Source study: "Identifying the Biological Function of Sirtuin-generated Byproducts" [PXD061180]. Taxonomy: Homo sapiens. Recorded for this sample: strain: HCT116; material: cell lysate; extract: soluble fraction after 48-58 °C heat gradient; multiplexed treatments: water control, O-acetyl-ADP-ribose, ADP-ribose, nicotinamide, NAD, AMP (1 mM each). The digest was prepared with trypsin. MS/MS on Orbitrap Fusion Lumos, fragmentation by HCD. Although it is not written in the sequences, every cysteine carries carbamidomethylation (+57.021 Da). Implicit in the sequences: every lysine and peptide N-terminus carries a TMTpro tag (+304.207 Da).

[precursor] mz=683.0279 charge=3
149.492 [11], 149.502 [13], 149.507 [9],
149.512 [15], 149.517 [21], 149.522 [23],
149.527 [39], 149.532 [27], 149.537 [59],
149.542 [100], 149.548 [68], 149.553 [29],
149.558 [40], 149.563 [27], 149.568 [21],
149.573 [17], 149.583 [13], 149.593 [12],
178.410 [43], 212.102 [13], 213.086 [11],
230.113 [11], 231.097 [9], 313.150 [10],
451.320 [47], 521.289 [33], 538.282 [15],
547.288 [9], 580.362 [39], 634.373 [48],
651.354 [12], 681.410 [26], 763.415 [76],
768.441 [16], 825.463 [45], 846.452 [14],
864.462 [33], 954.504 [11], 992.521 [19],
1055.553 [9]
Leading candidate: SEIETQTEGSTEK (prob. 99%)
Chemical formula: C73[13C]14H145N17[15N]4O34; Precursor mass error: +0.2 ppm; From protein: Optineurin (OPTN, Q96CV9); Organism: Homo sapiens
Annotation:
451.320,y1
521.289,b2
580.362,y2
634.373,b3
681.410,y3
763.415,b4
768.441,y4
825.463,y5
846.452,b5-H2O
864.462,b5
954.504,y6
992.521,b6
1055.553,y7